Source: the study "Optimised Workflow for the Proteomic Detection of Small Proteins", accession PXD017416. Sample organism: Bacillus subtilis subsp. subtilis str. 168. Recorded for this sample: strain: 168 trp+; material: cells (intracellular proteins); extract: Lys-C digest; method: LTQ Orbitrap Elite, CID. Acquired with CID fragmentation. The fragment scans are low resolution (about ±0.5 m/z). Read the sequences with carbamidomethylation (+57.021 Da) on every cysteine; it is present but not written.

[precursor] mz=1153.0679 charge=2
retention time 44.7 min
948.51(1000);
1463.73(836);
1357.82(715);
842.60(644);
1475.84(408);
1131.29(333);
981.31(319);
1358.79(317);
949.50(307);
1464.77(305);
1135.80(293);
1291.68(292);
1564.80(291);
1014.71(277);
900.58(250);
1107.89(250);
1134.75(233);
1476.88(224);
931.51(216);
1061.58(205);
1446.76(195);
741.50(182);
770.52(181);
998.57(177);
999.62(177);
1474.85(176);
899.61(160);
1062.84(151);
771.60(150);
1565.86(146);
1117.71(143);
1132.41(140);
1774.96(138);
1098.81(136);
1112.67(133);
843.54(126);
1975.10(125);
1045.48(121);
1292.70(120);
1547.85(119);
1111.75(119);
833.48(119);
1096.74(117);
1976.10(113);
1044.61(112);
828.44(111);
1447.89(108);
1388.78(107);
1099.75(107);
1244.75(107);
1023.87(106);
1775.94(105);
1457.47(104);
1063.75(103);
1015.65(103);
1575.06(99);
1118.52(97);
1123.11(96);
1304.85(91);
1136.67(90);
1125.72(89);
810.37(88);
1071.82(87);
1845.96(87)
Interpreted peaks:
948.51 b8
1463.73 b13
1357.82 y13
842.60 y8
981.31 y18 2+
1358.79 y13 isotope
949.50 b8 isotope
1464.77 b13 isotope
1291.68 b11
1564.80 b14
1014.71 y10
931.51 b8-NH3
1061.58 b9
1446.76 b13-NH3
741.50 y7
1565.86 b14 isotope
1774.96 b16
843.54 y8 isotope
1975.10 b18
1292.70 b11 isotope
833.48 b7
1976.10 b18 isotope
1044.61 b9-NH3
1447.89 b13-NH3 isotope
1244.75 y12
1775.94 b16 isotope
1015.65 y10 isotope
1845.96 b17
Best hit: NTENRAFDLTEGDTPIAEALK
Probability correct: 99%
Molecular formula: C98H157N27O37 | Theoretical neutral mass: 2304.1234 Da | Mass error: -0.9 ppm | Intensity explained: 58% | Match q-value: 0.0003 | Source protein: Uncharacterized sugar epimerase YhfK (yhfK, O07609) | Protein positions: 192-212 | Taxon: Bacillus subtilis | Stretches of unproven order: N1-E3, N4-F7, T10-E11, G12-D13, P15-I16, A19-K21